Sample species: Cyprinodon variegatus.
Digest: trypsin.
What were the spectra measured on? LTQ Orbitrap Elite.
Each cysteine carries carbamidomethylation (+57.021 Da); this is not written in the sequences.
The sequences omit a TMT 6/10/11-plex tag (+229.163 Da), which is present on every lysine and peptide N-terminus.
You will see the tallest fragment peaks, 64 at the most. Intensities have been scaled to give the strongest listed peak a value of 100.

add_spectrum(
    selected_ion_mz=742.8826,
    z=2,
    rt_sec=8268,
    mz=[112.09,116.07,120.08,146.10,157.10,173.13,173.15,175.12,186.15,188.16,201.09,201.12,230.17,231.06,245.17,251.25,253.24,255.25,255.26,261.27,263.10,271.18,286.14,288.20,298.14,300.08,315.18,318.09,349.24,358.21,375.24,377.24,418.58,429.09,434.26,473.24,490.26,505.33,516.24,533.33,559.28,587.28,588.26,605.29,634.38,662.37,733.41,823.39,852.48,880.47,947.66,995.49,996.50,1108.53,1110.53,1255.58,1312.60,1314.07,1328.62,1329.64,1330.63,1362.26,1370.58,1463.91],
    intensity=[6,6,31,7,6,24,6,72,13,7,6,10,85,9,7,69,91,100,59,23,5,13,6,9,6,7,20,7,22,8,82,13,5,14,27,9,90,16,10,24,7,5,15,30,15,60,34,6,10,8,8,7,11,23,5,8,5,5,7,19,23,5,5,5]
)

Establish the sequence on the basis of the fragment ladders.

With a charge of 2+, the precursor at m/z 742.8826 amounts to 1483.751 Da as a neutral molecule.

y-ion ladder, read starting at the C-terminus, from H2O plus a proton (19.018):
y1 175.12: +156.10 = R
y2 288.20: +113.08 = L/I
y3 375.24: +87.04 = S
y4 490.26: +115.02 = D
y5 605.29: +115.03 = a gap consistent with D
y7 823.39: +218.10 = possibly A + F
y? 1108.53: +285.14 = possibly E + R, or V + W
From the final y ion to the whole peptide (MH+): 376.23 = F with the terminal +229.16

The b ladder begins at 1.007 (a proton) and is read from the N-terminus:
b1 377.24: +376.23 = F with the terminal +229.16
b2 434.26: +57.02 = G
b3 533.33: +99.07 = V
b4 662.37: +129.04 = E
b5 733.41: +71.04 = A
b6 880.47: +147.06 = F
b8 1110.53: +230.06 = a gap consistent with D + D
From the last b ion up to MH+ less water: 356.22 = a gap, not read here

So far the sequence reads FGVEAF[gap 115.03]DSLR, with masses in place of the unread parts. I and L are not distinguished.

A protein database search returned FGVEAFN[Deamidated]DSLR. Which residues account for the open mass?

N[Deamidated] accounts for the 115.03 gap (calc. 115.027).
The peptide's calculated mass is 1483.751 Da.

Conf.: confident
Assigned peaks: y4 at 490.26 | whole tag at 230.17 | y3 at 375.24 | y1 at 175.12 | b4 at 662.37 | b5 at 733.41 | imm. F at 120.08 | y5 at 605.29 | b2 at 434.26 | b3 at 533.33 | int SL-CO at 173.13 | y10 at 1108.53 | a1 at 349.24 | a3 at 505.33 | a4 at 634.38 | y5-NH3 at 588.26 | y2-NH3 at 271.18 | b1 at 377.24 | int SL at 201.12 | a6 at 852.48 | y2 at 288.20 | int N[Deamidated]D at 231.06 | y4-NH3 at 473.24 | b6 at 880.47 | y3-NH3 at 358.21 | int N[Deamidated]DS-H2O at 300.08 | int N[Deamidated]DS at 318.09 | y7 at 823.39 | imm. R-NH3 at 112.09 | int GVE at 286.14 | int EA at 201.09 | int GV at 157.10 | b8 at 1110.53 | int FN[Deamidated] at 263.10 | y5-H2O at 587.28